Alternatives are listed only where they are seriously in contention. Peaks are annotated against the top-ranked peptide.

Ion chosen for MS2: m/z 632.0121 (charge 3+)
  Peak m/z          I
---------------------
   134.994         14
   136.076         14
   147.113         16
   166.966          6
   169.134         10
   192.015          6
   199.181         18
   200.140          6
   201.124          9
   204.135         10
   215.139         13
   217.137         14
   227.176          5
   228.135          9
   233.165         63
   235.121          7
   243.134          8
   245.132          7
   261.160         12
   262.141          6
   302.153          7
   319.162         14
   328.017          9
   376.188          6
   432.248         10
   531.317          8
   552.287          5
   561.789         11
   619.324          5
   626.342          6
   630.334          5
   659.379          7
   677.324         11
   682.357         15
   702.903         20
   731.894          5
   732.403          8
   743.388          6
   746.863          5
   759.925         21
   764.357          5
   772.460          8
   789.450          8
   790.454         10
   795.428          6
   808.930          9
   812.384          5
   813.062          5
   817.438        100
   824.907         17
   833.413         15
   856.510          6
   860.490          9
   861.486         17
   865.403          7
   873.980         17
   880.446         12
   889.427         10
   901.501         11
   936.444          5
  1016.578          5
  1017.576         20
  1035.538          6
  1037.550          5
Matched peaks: 147.113: y1 +K, 262.141: y2 +D, 319.162: y3 +G, 432.248: y4 +L, 531.317: y5 +V, 659.379: y6 +Q, 772.460: y7 +I, 901.501: y8 +E, 702.903: y12(2+), 759.925: y13(2+) +N, 817.438: y14(2+) +D, 873.980: y15(2+) +I, 261.160: b2 +FI, 376.188: b3 +D, 743.388: b6 +NPR, 880.446: b7 +H, 561.789: b9(2+) +IE, 682.357: b11(2+) +IQ, 731.894: b12(2+) +V, 808.930: y14-NH3(2+), 233.165: a2, 626.342: parent-NH3(3+), 200.140: int. QV-CO, 215.139: int. IE-CO, 228.135: int. QV, 243.134: int. IE
Top hit: FIDNPRHIEIQVLGDK
Conf.: 99%
Runners-up: -
Modifications: none | Formula: C85H136N24O25 | Precursor error: +1.9 ppm | Share of listed intensity explained: 55% | Cleavages seen: 14 of 15 | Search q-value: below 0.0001 | Organism: Mus musculus

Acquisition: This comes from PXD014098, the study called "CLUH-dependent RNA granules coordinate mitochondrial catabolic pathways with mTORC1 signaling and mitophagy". The material is from Mus musculus. The study asks how the mRNA-binding protein CLUH organises mitochondrial metabolism in liver cells in response to nutrients. Label-free proteomics compared primary hepatocytes from liver-specific Cluh knockout mice and wild-type littermates, under basal glucose-rich medium and after 2 h of HBSS starvation. Sample conditions: material: primary hepatocytes; genotype: liver-specific Cluh knockout. Proteins were cut into peptides with trypsin. Recorded with HCD fragmentation (instrument: Q Exactive).